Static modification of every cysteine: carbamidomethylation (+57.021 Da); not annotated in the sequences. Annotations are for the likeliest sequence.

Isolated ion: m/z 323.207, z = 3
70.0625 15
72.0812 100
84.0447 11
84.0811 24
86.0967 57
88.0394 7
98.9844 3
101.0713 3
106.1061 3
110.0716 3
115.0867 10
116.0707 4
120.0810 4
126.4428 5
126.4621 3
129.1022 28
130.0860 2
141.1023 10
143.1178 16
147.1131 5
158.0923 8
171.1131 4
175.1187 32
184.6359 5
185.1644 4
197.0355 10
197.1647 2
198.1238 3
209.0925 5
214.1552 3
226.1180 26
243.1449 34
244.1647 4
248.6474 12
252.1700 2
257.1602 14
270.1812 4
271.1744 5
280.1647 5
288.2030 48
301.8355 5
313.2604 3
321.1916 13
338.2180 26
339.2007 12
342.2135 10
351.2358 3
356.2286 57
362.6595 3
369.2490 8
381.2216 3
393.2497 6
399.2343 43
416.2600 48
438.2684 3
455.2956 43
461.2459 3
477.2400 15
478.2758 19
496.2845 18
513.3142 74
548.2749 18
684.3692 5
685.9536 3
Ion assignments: y(1) 175.1187, y(2) 288.2030, y(3) 416.2600, y(4) 513.3142, y(4)^2 257.1602, b(2) 243.1449, b(3) 356.2286, b(4) 455.2956, y(1)-NH3 158.0923, y(2)-NH3 271.1744, y(3)-NH3 399.2343, y(4)-NH3 496.2845, y(4)-NH3^2 248.6474, b(2)-NH3 226.1180, b(3)-H2O 338.2180, b(3)-NH3 339.2007, b(4)-NH3 438.2684, Imm-V 72.0812, Imm-Q-NH3 84.0447, Imm-K-NH3 84.0811, Imm-L/I 86.0967, Imm-Q 101.0713
Putative peptide: NKLVPQLR (99%)
PTMs: none
Elemental formula: C43H78N14O11
Calculated mass: 966.5974 Da
Backbone bonds with an ion: 6 of 7
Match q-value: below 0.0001
Protein: Activator of Hsp90 ATPase AHSA1-like N-terminal domain-containing protein (SMACR_00671, A0A8S8ZWQ8)
Position in protein: 123-130
Protein's organism: Sordaria macrospora
Precursor neutral mass: 966.599 Da
Order not fixed by the main ion series: N1-K2

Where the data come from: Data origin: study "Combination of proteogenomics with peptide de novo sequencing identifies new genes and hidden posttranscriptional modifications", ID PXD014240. Sample: Sordaria macrospora. Experimental condition: strain: R19027 (wild type); genotype: wild type; genome: PRJNA391581; material: mycelium; time: 7 days; medium: BMM liquid medium; method: trypsin digestion, pH 8. Enzyme: trypsin.